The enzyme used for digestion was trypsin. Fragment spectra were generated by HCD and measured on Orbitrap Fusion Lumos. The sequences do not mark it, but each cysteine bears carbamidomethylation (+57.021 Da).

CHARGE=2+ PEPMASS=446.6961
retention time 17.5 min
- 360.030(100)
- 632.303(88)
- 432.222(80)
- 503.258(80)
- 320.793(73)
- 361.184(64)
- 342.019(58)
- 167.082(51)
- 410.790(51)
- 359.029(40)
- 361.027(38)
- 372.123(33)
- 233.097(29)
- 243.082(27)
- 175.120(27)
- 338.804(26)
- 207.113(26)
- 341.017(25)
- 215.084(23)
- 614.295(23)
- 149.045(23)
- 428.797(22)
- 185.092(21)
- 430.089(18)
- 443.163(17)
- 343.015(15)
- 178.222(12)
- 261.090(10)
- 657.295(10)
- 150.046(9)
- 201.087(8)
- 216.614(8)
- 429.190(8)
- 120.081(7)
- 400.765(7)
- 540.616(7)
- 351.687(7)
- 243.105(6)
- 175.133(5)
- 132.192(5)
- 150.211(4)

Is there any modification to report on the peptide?
No, nothing to report.

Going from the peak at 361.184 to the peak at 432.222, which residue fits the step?
Observed difference: 71.038. Matching residue: alanine (A). Residue mass: 71.037.

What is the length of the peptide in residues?
Residue count: 8.

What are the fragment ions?
175.120 (y1 +R), 361.184 (y3 +GE), 432.222 (y4 +A), 216.614 (y4++), 503.258 (y5 +A), 632.303 (y6 +E), 261.090 (b2 +EM), 614.295 (y6-H2O), 243.082 (b2-H2O), 372.123 (b3-H2O), 443.163 (b4-H2O), 233.097 (a2), 201.087 (internal EA)

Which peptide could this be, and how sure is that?
#1 EMEAAGER (confidence 99%)

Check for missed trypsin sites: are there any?
No site was missed.

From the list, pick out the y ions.
y1, y3, y4, y5 and y6.

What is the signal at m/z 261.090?
m/z 261.090 is due to b2, that is, the first 2 residues (EM), charge 1+.